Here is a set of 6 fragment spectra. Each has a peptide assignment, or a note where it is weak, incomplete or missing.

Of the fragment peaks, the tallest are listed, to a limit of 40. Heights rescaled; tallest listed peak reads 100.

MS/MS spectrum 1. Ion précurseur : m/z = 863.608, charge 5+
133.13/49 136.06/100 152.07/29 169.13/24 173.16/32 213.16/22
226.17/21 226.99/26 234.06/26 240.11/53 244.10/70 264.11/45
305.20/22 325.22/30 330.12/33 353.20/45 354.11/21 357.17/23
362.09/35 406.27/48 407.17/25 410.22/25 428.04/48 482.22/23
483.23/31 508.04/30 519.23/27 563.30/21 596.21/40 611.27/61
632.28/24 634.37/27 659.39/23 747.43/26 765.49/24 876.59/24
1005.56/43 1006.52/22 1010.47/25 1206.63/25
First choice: no peptide assigned

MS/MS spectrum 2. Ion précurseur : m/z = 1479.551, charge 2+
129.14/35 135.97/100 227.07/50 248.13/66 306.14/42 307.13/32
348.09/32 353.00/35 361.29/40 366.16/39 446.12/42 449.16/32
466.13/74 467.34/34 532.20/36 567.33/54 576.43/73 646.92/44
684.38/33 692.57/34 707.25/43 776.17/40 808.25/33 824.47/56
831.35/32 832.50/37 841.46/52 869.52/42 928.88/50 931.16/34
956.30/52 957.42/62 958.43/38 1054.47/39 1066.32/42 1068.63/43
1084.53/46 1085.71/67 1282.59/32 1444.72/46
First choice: no reliable match

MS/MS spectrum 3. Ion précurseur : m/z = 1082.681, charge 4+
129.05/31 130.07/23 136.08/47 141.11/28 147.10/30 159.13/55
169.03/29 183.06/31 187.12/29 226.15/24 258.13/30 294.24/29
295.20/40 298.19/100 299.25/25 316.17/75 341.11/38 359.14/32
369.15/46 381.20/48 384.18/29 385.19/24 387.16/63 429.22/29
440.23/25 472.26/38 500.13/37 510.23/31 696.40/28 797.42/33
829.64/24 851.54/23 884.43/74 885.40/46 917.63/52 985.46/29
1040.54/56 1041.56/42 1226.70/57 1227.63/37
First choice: none found

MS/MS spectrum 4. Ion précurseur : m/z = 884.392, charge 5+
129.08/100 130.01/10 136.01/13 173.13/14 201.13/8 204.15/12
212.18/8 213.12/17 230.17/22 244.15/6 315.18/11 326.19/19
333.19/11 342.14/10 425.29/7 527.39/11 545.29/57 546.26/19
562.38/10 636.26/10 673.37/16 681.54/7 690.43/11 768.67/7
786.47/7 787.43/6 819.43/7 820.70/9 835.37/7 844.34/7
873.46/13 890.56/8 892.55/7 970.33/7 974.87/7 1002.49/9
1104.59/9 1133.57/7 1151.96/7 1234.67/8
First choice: not identified

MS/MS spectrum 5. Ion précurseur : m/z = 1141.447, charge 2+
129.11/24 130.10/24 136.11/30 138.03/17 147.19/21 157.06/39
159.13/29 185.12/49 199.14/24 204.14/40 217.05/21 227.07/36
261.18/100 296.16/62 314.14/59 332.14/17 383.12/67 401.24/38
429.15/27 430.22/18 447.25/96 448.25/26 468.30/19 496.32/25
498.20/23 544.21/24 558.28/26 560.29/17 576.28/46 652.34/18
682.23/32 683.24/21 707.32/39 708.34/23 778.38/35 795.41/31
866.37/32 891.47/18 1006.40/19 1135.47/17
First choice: SPESLS[Phospho]S[Phospho]PAMEDLAMEWGGK (80%); alternatively SPES[Phospho]LSS[Phospho]PAMEDLAMEWGGK (10%); alternatively SPES[Phospho]LS[Phospho]SPAMEDLAMEWGGK (5%)
The fragments leave the site open.
Protein match: Microtubule-associated protein 1A (Map1a, Q9QYR6)
Identified fragments, assuming the first: 129.11: y1-H2O, 147.19: y1, 157.06: a2, 159.13: imm. W, 185.12: b2, 204.14: y2, 261.18: y3, 296.16: b3-H2O, 314.14: b3, 383.12: b4-H2O, 401.24: b4, 429.15: y4-H2O, 447.25: y4, 448.25: y4 13C, 496.32: b5-H2O, 558.28: y5-H2O, 576.28: y5, 707.32: y6, 708.34: y6 13C, 778.38: y7, 891.47: y8, 1006.40: y9, 1135.47: y10

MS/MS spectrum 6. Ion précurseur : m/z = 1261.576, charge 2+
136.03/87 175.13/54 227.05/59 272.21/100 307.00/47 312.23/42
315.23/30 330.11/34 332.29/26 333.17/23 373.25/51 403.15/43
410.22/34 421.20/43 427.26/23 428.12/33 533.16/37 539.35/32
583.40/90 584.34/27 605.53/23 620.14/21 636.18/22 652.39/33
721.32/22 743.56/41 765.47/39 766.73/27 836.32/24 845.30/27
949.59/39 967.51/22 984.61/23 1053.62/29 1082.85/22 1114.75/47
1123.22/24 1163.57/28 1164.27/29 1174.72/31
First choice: unidentified

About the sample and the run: The sample derives from Mus musculus. Spectrometer: Orbitrap Fusion Lumos. Expect fragment mass errors of up to 0.5 m/z.